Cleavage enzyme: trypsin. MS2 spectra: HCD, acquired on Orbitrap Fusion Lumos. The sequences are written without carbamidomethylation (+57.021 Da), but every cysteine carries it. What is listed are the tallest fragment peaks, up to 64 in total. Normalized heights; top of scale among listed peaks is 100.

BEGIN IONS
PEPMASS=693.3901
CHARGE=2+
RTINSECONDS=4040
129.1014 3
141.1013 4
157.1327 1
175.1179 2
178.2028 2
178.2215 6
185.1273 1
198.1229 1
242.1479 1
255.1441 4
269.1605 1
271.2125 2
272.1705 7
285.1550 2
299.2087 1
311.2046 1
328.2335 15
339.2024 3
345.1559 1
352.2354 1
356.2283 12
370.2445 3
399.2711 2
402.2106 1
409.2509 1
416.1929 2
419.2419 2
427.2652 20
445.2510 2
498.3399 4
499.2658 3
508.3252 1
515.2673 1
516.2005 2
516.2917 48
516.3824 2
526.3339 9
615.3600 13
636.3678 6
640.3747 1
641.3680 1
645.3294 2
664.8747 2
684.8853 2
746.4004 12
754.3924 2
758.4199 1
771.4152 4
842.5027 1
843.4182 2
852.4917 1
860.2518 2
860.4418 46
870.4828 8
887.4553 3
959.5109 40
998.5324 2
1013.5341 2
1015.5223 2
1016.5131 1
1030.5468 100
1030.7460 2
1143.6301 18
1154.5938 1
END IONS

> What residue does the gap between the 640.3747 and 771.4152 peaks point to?
The peaks are 131.0405 apart, matching methionine (M) with residue mass 131.0405.

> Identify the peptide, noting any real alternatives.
{"K[+114.0429]LAVNMVPFPR": "almost certain"}

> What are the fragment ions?
y1 = 175.1179 | y2 = 272.1705 | y3 = 419.2419 | y4 = 516.2917 | y5 = 615.3600 | y6 = 746.4004 | y7 = 860.4418 | y8 = 959.5109 | y9 = 1030.5468 | y10 = 1143.6301 | b2 = 356.2283 | b3 = 427.2652 | b4 = 526.3339 | b5 = 640.3747 | b6 = 771.4152 | b7 = 870.4828 | y2-NH3 = 255.1441 | y3-NH3 = 402.2106 | y4-NH3 = 499.2658 | y7-NH3 = 843.4182 | b2-NH3 = 339.2024 | b3-H2O = 409.2509 | b4-H2O = 508.3252 | b6-NH3 = 754.3924 | a2 = 328.2335 | a3 = 399.2711 | a4 = 498.3399 | internal LA-CO = 157.1327 | internal LA = 185.1273 | internal AVN = 285.1550 | internal VNM = 345.1559 | internal AVNM = 416.1929

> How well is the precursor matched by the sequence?
Expected m/z 693.3897; deviation +0.5 ppm.